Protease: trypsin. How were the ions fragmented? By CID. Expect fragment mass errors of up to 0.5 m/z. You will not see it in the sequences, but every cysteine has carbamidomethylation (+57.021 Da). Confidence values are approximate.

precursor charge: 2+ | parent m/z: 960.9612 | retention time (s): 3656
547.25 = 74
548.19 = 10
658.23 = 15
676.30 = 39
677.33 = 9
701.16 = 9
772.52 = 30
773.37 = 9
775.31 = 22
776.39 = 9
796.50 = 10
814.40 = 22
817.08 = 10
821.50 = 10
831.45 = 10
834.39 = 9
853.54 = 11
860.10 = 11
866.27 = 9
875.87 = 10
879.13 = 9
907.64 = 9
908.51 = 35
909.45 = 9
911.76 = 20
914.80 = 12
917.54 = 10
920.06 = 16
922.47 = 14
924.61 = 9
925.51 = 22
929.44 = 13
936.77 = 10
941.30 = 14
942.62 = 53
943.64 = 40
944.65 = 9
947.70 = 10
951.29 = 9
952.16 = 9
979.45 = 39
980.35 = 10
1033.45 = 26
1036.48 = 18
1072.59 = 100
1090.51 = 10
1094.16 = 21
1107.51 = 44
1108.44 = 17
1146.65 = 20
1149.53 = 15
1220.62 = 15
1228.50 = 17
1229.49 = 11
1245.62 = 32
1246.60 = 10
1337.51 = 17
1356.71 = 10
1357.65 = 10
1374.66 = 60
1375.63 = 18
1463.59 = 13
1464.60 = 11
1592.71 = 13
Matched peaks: y5 547.25, y6 +E 676.30, y7 +V 775.31, y8 +F 922.47, y9 +G 979.45, y10 +Q 1107.51, y11 +I 1220.62, y13 +DQ 1463.59, y14 +E 1592.71, y15++ +I 853.54, y16++ +Q 917.54, b6 701.16, b7 +I 814.40, b8 +Q 942.62, b10 +GF 1146.65, b11 +V 1245.62, b12 +E 1374.66, y10-NH3 1090.51, y16-H2O++ 908.51, b8-NH3 925.51, b11-NH3 1228.50, b12-H2O 1356.71, prec-H2O++ 952.16, y5 M+1 548.19, y6 M+1 677.33, y7 M+1 776.39, b8 M+1 943.64, y9 M+1 980.35, y10 M+1 1108.44, b11-NH3 M+1 1229.49, b11 M+1 1246.60, b12 M+1 1375.63, y13 M+1 1464.60
Best candidate: SQIEDQIQGFVEPSSEK
Confidence in the match: 99%
Monoisotopic mass: 1919.9113 Da
Precursor mass error: -1.8 ppm
Explained intensity: 60%
Bonds covered: 11 of 16
Observed mass: 1919.908 Da